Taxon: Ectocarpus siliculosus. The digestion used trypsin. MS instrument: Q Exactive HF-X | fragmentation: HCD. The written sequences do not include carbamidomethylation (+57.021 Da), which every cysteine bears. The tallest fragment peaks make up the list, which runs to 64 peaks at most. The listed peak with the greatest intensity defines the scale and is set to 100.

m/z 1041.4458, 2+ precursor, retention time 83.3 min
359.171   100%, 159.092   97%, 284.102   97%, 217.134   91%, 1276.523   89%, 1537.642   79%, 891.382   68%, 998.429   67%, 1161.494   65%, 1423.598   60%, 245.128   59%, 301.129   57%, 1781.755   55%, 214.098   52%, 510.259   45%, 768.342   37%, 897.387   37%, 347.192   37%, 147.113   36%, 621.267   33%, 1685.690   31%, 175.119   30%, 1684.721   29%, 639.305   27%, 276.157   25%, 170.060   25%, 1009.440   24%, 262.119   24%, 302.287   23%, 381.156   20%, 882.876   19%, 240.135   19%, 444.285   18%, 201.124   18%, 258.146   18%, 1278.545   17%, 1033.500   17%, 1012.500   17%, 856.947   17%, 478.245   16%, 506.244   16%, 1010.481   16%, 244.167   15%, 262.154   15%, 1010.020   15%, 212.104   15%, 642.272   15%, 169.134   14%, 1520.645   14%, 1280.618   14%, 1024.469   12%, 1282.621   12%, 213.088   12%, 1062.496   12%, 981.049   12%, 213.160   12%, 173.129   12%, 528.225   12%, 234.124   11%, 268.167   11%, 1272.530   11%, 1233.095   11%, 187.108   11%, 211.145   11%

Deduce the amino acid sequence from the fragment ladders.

The precursor m/z of 1041.4458 at charge 2+ translates to a neutral mass of 2080.877 Da.

The y ions, taken from the C-terminus, build up from water plus a proton (19.018):
y1 147.113: +128.095 = K
y2 276.157: +129.044 = E
y3 347.192: +71.035 = A
y4 510.259: +163.067 = Y
y5 639.305: +129.046 = E
y6 768.342: +129.037 = E
y7 897.387: +129.045 = E
y8 998.429: +101.042 = T
y9 1161.494: +163.065 = Y
y10 1276.523: +115.029 = maybe D
y11 1423.598: +147.075 = F
y12 1537.642: +114.044 = N
y13 1684.721: +147.079 = F
y14 1781.755: +97.034 = P
Gap from the last y ion to MH+: 300.13 = a gap that fits H + Y, or N + W (order open)

Putting the steps together: <gap 300.13>PFNF<gap 115.029>YTEEEYAEK. This is not a full sequence.

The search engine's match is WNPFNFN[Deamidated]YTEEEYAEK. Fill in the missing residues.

Gap 300.13 -> WN (300.122)
Gap 115.029 -> N[Deamidated] (115.027)
The peptide's calculated mass is 2080.869 Da.

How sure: near certain, 99%
Assigned peaks: 147.113 y1; 159.092 W immonium; 212.104 NP internal; 217.134 PF-CO internal; 234.124 FN-CO internal; 245.128 PF internal; 258.146 y2-H2O; 262.119 FN internal; 276.157 y2; 284.102 b2-NH3; 301.129 b2; 347.192 y3; 359.171 NPF internal; 381.156 b3-NH3; 506.244 PFNF internal; 510.259 y4; 528.225 b4-NH3; 621.267 PFNFN[Deamidated] internal; 639.305 y5; 642.272 b5-NH3; 768.342 y6; 882.876 y14-NH3²⁺; 891.382 y14²⁺; 897.387 y7; 998.429 y8; 1161.494 y9; 1276.523 y10; 1423.598 y11; 1537.642 y12; 1684.721 y13; 1781.755 y14